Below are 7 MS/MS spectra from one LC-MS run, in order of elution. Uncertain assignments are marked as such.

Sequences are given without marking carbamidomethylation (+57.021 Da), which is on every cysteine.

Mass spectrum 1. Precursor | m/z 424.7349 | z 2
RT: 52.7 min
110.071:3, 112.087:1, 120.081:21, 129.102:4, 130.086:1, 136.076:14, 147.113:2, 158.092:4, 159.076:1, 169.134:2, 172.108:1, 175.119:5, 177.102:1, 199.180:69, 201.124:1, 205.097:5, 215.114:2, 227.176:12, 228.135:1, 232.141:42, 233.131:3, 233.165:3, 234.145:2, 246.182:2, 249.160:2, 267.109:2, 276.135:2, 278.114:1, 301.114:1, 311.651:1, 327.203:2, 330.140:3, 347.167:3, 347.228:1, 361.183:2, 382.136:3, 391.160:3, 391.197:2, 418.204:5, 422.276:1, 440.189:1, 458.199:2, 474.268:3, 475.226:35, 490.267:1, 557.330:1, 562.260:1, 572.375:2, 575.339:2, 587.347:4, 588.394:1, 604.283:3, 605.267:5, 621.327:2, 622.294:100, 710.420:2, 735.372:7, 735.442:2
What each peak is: 175.119 -> y1 +R | 232.141 -> y2 +G | 347.167 -> y3 +D | 418.204 -> y4 +A | 475.226 -> y5 +G | 622.294 -> y6 +F | 311.651 -> y6 2+ | 735.372 -> y7 +I | 227.176 -> b2 +LI | 158.092 -> y1-NH3 | 215.114 -> y2-NH3 | 330.140 -> y3-NH3 | 458.199 -> y5-NH3 | 604.283 -> y6-H2O | 605.267 -> y6-NH3 | 199.180 -> a2 | 177.102 -> int. FG-CO | 205.097 -> int. FG | 276.135 -> int. FGA | 301.114 -> int. GADG | 391.160 -> int. FGAD | 112.087 -> R-NH3 immonium | 120.081 -> F immonium
Leading candidate: LIFGADGR (confidence 0.99)
Matched intensity: 81%

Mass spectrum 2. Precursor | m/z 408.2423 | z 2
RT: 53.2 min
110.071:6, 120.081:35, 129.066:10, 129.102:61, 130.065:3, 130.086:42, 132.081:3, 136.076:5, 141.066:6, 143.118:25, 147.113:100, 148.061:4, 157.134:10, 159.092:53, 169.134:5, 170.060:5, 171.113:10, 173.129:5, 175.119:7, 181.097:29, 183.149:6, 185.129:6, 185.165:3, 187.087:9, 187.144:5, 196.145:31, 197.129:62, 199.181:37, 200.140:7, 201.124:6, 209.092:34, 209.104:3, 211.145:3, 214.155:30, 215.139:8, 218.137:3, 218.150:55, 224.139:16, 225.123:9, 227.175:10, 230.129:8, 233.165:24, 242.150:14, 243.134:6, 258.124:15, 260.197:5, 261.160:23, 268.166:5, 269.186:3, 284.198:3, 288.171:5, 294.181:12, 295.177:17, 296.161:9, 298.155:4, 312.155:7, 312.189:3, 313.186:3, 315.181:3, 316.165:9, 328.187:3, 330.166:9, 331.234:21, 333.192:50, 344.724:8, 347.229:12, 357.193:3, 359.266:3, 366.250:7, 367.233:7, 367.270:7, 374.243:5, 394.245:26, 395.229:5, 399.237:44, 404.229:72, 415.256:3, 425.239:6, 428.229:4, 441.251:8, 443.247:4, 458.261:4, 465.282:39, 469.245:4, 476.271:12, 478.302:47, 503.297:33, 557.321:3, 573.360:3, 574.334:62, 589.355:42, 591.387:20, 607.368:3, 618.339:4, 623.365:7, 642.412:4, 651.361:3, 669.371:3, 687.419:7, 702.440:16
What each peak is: 147.113 -> y1 +K | 333.192 -> y2 +W | 404.229 -> y3 +A | 503.297 -> y4 +V | 574.334 -> y5 +A | 687.419 -> y6 +L | 242.150 -> b2 +QL | 313.186 -> b3 +A | 669.371 -> b6 +VAW | 129.102 -> y1-H2O | 130.086 -> y1-NH3 | 315.181 -> y2-H2O | 316.165 -> y2-NH3 | 224.139 -> b2-H2O | 225.123 -> b2-NH3 | 295.177 -> b3-H2O | 296.161 -> b3-NH3 | 394.245 -> b4-H2O | 395.229 -> b4-NH3 | 465.282 -> b5-H2O | 651.361 -> b6-H2O | 214.155 -> a2 | 399.237 -> precursor-H2O 2+ | 143.118 -> int. AV-CO | 157.134 -> int. LA-CO | 171.113 -> int. AV | 185.129 -> int. LA | 230.129 -> int. AW-CO | 258.124 -> int. AW | 284.198 -> int. LAV | 357.193 -> int. VAW | 428.229 -> int. AVAW | 159.092 -> W immonium
Leading candidate: QLAVAWK (confidence 0.99)
Matched intensity: 51%

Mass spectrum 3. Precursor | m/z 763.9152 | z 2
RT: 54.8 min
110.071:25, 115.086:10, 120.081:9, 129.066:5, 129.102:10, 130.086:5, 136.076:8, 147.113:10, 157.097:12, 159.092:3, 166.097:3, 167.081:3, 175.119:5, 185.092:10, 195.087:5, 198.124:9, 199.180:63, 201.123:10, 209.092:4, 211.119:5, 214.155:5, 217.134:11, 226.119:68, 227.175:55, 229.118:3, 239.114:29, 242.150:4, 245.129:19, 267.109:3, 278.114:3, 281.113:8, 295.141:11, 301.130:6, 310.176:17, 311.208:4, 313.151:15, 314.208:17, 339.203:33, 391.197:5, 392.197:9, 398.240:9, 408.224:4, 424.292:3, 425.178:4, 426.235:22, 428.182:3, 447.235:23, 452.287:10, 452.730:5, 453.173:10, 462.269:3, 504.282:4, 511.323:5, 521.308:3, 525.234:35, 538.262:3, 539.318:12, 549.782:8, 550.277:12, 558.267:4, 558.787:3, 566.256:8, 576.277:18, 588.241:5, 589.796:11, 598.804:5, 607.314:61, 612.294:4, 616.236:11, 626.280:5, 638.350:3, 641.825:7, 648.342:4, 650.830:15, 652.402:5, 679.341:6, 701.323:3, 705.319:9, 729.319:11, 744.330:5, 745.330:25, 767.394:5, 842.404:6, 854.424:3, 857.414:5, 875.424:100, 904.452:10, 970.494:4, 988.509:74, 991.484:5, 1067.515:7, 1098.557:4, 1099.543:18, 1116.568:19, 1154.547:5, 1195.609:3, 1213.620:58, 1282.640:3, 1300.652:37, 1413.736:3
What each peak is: 147.113 -> y1 +K | 310.176 -> y2 +Y | 447.235 -> y3 +H | 576.277 -> y4 +E | 705.319 -> y5 +E | 875.424 -> y7 +LG | 988.509 -> y8 +I | 1116.568 -> y9 +Q | 558.787 -> y9 2+ | 1213.620 -> y10 +P | 607.314 -> y10 2+ | 1300.652 -> y11 +S | 650.830 -> y11 2+ | 1413.736 -> y12 +L | 227.175 -> b2 +IL | 314.208 -> b3 +S | 539.318 -> b5 +PQ | 652.402 -> b6 +I | 129.102 -> y1-H2O | 130.086 -> y1-NH3 | 558.267 -> y4-H2O | 744.330 -> y6-H2O | 857.414 -> y7-H2O | 970.494 -> y8-H2O | 1098.557 -> y9-H2O | 1099.543 -> y9-NH3 | 549.782 -> y9-H2O 2+ | 550.277 -> y9-NH3 2+ | 1195.609 -> y10-H2O | 598.804 -> y10-NH3 2+ | 1282.640 -> y11-H2O | 641.825 -> y11-H2O 2+ | 521.308 -> b5-H2O | 199.180 -> a2 | 511.323 -> a5 | 157.097 -> int. SP-CO | 167.081 -> int. SP-H2O | 185.092 -> int. SP | 198.124 -> int. PQ-CO | 201.123 -> int. LS | 214.155 -> int. QI-CO | 226.119 -> int. PQ | 239.114 -> int. EH-CO | 242.150 -> int. QI | 267.109 -> int. EH | 295.141 -> int. SPQ-H2O | 301.130 -> int. HY | 313.151 -> int. SPQ | 339.203 -> int. PQI | 426.235 -> int. LSPQ | 452.287 -> int. PQIL | 453.173 -> int. GEEH | 638.350 -> int. PQILGE | 110.071 -> H immonium | 136.076 -> Y immonium
Leading candidate: ILSPQILGEEHYK (confidence 0.50); else ILSPQIIGEEHYK (confidence 0.50)
Mass alone cannot separate the I and L versions.

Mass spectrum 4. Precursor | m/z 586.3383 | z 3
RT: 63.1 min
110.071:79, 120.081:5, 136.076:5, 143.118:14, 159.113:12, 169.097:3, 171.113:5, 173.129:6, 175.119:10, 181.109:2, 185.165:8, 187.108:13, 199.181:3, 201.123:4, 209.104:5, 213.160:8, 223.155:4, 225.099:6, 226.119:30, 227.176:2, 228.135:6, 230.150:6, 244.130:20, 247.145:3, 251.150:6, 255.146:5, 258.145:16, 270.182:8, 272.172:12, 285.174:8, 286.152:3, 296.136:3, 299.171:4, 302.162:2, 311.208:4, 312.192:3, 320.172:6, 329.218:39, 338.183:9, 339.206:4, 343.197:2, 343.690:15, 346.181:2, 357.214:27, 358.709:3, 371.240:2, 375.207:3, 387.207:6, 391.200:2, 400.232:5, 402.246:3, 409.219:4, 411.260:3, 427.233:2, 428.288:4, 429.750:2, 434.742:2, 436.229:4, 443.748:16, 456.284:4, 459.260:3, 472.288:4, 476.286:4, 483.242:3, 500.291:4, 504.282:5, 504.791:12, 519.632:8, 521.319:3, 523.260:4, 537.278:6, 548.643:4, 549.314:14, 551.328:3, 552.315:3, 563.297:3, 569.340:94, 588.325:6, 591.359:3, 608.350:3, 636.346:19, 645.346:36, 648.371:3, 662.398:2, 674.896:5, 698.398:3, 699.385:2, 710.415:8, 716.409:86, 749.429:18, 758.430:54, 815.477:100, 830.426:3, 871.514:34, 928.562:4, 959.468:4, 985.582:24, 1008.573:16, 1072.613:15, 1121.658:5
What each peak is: 175.119 -> y1 +R | 402.246 -> y3 +VQ | 588.325 -> y4 +W | 645.346 -> y5 +G | 758.430 -> y6 +L | 871.514 -> y7 +L | 1008.573 -> y8 +H | 504.791 -> y8 2+ | 1121.658 -> y9 +I | 674.896 -> y12 2+ +GAV | 710.415 -> y13 2+ +A | 519.632 -> y14 3+ +H | 548.643 -> y15 3+ +S | 201.123 -> b2 +LS | 338.183 -> b3 +H | 409.219 -> b4 +A | 537.278 -> b6 +GA | 636.346 -> b7 +V | 749.429 -> b8 +I | 443.748 -> b9 2+ +H | 500.291 -> b10 2+ +L | 286.152 -> y2-NH3 | 320.172 -> b3-H2O | 434.742 -> b9-H2O 2+ | 173.129 -> a2 | 608.350 -> a7 | 228.135 -> int. GAV | 296.136 -> int. SHA | 299.171 -> int. AGAV | 110.071 -> H immonium
Leading candidate: LSHAGAVIHLLGWVQR (confidence 0.99)
Matched intensity: 35%

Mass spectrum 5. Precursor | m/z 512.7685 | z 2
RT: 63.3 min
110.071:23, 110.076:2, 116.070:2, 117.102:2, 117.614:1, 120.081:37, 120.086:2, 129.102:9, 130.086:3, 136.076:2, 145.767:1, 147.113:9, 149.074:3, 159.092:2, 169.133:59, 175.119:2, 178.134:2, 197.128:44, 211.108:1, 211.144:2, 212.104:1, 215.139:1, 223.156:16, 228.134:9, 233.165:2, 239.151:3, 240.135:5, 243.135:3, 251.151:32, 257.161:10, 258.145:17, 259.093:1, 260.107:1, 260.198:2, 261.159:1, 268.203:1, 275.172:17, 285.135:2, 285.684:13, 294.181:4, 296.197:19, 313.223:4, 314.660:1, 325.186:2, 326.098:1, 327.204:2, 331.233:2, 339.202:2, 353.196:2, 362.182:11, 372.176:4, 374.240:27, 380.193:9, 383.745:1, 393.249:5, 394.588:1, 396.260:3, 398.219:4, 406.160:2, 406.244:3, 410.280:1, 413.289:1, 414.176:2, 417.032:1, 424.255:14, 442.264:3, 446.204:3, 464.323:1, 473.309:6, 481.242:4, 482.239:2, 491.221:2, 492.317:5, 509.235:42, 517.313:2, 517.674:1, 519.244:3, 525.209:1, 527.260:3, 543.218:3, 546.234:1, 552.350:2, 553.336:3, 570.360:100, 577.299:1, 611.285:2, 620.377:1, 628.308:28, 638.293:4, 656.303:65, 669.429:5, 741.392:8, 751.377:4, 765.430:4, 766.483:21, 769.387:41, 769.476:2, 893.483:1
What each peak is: 147.113 -> y1 +K | 260.198 -> y2 +L | 331.233 -> y3 +A | 517.313 -> y4 +W | 765.430 -> y6 +TF | 893.483 -> y7 +Q | 260.107 -> b2 +MQ | 129.102 -> y1-H2O | 130.086 -> y1-NH3 | 313.223 -> y3-H2O | 120.081 -> F immonium | 159.092 -> W immonium
Leading candidate: MQTFWALK (confidence 0.90)
Matched intensity: 9%
Probable second peptide in the scan: HLEEFLPVPVVQK (3+, m/z 512.29): 251.151 -> b2 | 275.172 -> y2 | 374.240 -> y3 | 380.193 -> b3 | 473.309 -> y4 | 509.235 -> b4 | 570.360 -> y5 | 656.303 -> b5 | 669.429 -> y6 | 766.483 -> y7 | 769.387 -> b6

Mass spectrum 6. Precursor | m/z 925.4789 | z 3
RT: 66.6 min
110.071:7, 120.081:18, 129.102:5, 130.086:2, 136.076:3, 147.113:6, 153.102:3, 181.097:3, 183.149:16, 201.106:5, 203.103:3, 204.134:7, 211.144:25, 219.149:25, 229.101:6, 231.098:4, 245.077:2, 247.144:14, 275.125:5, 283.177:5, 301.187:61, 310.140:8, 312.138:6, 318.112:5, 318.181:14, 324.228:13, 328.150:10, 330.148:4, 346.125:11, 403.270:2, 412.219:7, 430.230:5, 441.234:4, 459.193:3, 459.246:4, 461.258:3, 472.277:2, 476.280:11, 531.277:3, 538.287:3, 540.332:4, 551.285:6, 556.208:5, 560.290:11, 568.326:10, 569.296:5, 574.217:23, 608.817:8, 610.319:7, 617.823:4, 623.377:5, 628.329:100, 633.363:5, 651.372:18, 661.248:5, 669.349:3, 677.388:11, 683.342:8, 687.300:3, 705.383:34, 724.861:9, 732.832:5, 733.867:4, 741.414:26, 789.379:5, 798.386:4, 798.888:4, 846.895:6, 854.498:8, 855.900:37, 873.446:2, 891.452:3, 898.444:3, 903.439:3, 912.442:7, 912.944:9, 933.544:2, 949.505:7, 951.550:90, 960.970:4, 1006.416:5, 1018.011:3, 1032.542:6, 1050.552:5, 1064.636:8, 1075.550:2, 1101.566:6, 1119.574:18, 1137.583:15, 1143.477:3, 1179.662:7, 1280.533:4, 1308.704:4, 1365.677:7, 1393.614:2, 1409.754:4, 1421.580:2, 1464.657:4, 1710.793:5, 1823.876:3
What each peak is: 147.113 -> y1 +K | 204.134 -> y2 +G | 301.187 -> y3 +P | 430.230 -> y4 +E | 531.277 -> y5 +T | 628.329 -> y6 +P | 741.414 -> y7 +L | 854.498 -> y8 +L | 951.550 -> y9 +P | 476.280 -> y9 2+ | 1064.636 -> y10 +L | 1179.662 -> y11 +D | 1308.704 -> y12 +E | 1409.754 -> y13 +T | 247.144 -> b2 +FV | 318.181 -> b3 +A | 568.326 -> b5 +IH | 705.383 -> b6 +H | 949.505 -> b8 +PF | 1050.552 -> b9 +T | 1137.583 -> b10 +S | 569.296 -> b10 2+ | 617.823 -> b11 2+ +P | 1365.677 -> b12 +M | 683.342 -> b12 2+ | 733.867 -> b13 2+ +T | 798.386 -> b14 2+ +E | 1710.793 -> b15 +D | 855.900 -> b15 2+ | 1823.876 -> b16 +L | 912.442 -> b16 2+ | 960.970 -> b17 2+ +P | 129.102 -> y1-H2O | 130.086 -> y1-NH3 | 283.177 -> y3-H2O | 412.219 -> y4-H2O | 610.319 -> y6-H2O | 933.544 -> y9-H2O | 1032.542 -> b9-H2O | 1119.574 -> b10-H2O | 560.290 -> b10-H2O 2+ | 608.817 -> b11-H2O 2+ | 724.861 -> b13-H2O 2+ | 789.379 -> b14-H2O 2+ | 846.895 -> b15-H2O 2+ | 903.439 -> b16-H2O 2+ | 219.149 -> a2 | 540.332 -> a5 | 677.388 -> a6 | 183.149 -> int. LP-CO | 201.106 -> int. PM-CO | 203.103 -> int. TE-CO | 211.144 -> int. LP | 229.101 -> int. PM | 231.098 -> int. TE | 245.077 -> int. ED | 275.125 -> int. HH | 310.140 -> int. PTE-H2O | 312.138 -> int. PMT-H2O | 324.228 -> int. LPL | 328.150 -> int. PTE | 330.148 -> int. PMT | 346.125 -> int. TED | 441.234 -> int. LPTE | 459.193 -> int. PMTE | 459.246 -> int. AIHH | 574.217 -> int. PMTED | 651.372 -> int. PLLPTE | 687.300 -> int. PMTEDL | 110.071 -> H immonium | 120.081 -> F immonium | 798.888 -> b14 2+ 13C | 912.944 -> b16 2+ 13C
Leading candidate: FVAIHHPFTSPMTEDLPLLPTEPGK (confidence 0.99)
Matched intensity: 90%

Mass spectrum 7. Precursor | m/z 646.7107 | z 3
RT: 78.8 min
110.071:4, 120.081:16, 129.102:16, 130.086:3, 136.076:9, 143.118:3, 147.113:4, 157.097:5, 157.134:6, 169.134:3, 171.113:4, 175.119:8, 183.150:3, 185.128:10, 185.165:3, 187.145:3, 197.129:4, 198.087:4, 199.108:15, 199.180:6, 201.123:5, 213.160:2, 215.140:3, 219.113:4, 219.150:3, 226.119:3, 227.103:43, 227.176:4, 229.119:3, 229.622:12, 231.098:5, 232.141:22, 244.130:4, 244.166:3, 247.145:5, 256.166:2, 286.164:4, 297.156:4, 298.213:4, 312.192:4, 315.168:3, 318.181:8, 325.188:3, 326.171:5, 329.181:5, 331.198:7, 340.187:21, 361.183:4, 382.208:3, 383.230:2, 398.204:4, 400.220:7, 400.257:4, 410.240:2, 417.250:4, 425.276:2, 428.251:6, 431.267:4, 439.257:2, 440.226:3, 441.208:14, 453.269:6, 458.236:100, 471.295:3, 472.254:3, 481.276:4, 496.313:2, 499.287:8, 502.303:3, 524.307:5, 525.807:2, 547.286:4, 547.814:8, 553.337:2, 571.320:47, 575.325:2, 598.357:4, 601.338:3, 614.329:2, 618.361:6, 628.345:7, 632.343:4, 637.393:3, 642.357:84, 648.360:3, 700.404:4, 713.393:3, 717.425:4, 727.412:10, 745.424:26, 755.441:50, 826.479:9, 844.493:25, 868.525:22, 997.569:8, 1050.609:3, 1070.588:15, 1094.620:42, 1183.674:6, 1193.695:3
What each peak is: 175.119 -> y1 +R | 232.141 -> y2 +G | 361.183 -> y3 +E | 458.236 -> y4 +P | 229.622 -> y4 2+ | 571.320 -> y5 +L | 286.164 -> y5 2+ | 642.357 -> y6 +A | 755.441 -> y7 +L | 868.525 -> y8 +I | 997.569 -> y9 +E | 1094.620 -> y10 +P | 547.814 -> y10 2+ | 1193.695 -> y11 +V | 157.097 -> b2 +VG | 244.130 -> b3 +S | 315.168 -> b4 +A | 428.251 -> b5 +L | 499.287 -> b6 +A | 745.424 -> b8 +FV | 844.493 -> b9 +V | 1070.588 -> b11 +PE | 1183.674 -> b12 +I | 440.226 -> y4-H2O | 441.208 -> y4-NH3 | 226.119 -> b3-H2O | 297.156 -> b4-H2O | 410.240 -> b5-H2O | 481.276 -> b6-H2O | 628.345 -> b7-H2O | 727.412 -> b8-H2O | 826.479 -> b9-H2O | 129.102 -> a2 | 400.257 -> a5 | 471.295 -> a6 | 717.425 -> a8 | 157.134 -> int. AL-CO | 169.134 -> int. VP-CO | 185.128 -> int. AL | 197.129 -> int. VP | 199.108 -> int. PE-CO | 199.180 -> int. IL-CO | 219.113 -> int. AF | 219.150 -> int. FV-CO | 227.103 -> int. PE | 227.176 -> int. IL | 247.145 -> int. FV | 256.166 -> int. ALA | 298.213 -> int. ILA | 318.181 -> int. AFV | 326.171 -> int. VPE | 329.181 -> int. GSAL | 340.187 -> int. PEI | 417.250 -> int. AFVV | 431.267 -> int. LAFV | 439.257 -> int. VPEI | 453.269 -> int. PEIL | 524.307 -> int. PEILA | 637.393 -> int. PEILAL | 120.081 -> F immonium
Leading candidate: VGSALAFVVPEILALPEGR (confidence 0.90)
Matched intensity: 84%

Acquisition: Digestion was done with trypsin. Note that the data were acquired on Orbitrap Exploris 480 with HCD fragmentation.